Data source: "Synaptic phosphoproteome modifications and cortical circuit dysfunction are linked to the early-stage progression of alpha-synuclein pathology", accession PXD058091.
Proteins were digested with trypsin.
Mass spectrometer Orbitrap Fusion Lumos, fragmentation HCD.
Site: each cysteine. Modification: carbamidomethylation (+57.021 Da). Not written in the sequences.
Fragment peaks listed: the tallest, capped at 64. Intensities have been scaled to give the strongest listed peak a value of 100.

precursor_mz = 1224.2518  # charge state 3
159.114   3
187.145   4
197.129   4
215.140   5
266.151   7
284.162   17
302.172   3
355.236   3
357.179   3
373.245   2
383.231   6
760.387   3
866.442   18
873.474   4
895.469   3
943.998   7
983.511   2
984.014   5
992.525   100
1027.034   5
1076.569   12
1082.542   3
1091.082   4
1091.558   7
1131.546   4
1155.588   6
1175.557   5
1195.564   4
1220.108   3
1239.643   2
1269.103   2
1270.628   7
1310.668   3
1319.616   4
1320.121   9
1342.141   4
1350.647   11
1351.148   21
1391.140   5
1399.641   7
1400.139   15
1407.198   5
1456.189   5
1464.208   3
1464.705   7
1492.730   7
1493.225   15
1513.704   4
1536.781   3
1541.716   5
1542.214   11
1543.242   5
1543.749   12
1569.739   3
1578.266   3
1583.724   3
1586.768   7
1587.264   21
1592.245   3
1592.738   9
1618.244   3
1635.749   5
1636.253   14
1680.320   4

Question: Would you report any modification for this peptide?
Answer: Yes, report phosphorylation on S15.

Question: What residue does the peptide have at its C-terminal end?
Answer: Arginine (R).

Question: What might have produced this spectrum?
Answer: ITSVSTGNLCTEEQS(ph)PPPRPEAYPIPTQTYTR (very strong)

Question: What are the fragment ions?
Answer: 187.145 a2 | 197.129 b2-H2O | 215.140 b2 | 284.162 b3-H2O | 302.172 b3 | 383.231 b4-H2O | 760.387 b8 | 866.442 y7 | 873.474 b9 | 895.469 y15++ | 943.998 y16++ | 983.511 y17-H2O++ | 984.014 y17-NH3++ | 992.525 y17++ | 1027.034 y18-H3PO4++ | 1076.569 y9 | 1131.546 y19-NH3++ | 1155.588 y20-H3PO4++ | 1195.564 y20-H2O++ | 1220.108 y21-H3PO4++ | 1239.643 y10 | 1269.103 y21++ | 1270.628 y22-H3PO4++ | 1310.668 y11 | 1319.616 y22++ | 1320.121 y22++ isotope | 1350.647 y23-H3PO4++ | 1351.148 y23-H3PO4++ isotope | 1391.140 y23-NH3++ | 1399.641 y23++ | 1400.139 y23++ isotope | 1407.198 y24-H3PO4++ | 1456.189 y24++ | 1464.208 y25-H3PO4++ | 1464.705 y25-H3PO4++ isotope | 1492.730 y26-H3PO4++ | 1493.225 y26-H3PO4++ isotope | 1536.781 y13 | 1541.716 y26++ | 1542.214 y26++ isotope | 1543.242 y27-H3PO4++ | 1543.749 y27-H3PO4++ isotope | 1583.724 y27-NH3++ | 1586.768 y28-H3PO4++ | 1587.264 y28-H3PO4++ isotope | 1592.245 y27++ | 1592.738 y27++ isotope | 1635.749 y28++ | 1636.253 y28++ isotope